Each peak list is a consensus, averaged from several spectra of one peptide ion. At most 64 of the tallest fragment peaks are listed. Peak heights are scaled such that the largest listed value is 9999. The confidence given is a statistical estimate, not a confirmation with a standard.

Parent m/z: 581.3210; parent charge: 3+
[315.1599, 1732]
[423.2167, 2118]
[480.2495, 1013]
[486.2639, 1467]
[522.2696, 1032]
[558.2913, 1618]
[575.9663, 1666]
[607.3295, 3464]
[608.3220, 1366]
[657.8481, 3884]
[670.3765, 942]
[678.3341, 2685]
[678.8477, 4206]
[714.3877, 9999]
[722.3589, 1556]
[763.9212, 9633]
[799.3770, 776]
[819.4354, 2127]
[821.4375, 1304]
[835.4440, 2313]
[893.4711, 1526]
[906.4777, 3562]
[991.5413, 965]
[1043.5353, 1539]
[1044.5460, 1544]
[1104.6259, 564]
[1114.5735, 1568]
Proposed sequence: SQVITVAHALDAIFEK (prob. 99%)
Mods: none
Monoisotopic mass: 1740.9410 Da
Matched intensity: 66%
Backbone bonds with an ion: 10 of 15
Ions assigned:
b3: 315.1599
y3: 423.2167
y9++: 522.2696
y5: 607.3295
y12++: 657.8481
y13++: 714.3877
y6: 722.3589
y14++: 763.9212
y7: 835.4440
y8: 906.4777
y9: 1043.5353
y9 isotope: 1044.5460
y10: 1114.5735

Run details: The sample under study is from Zea mays. Method used for fragmentation: CID.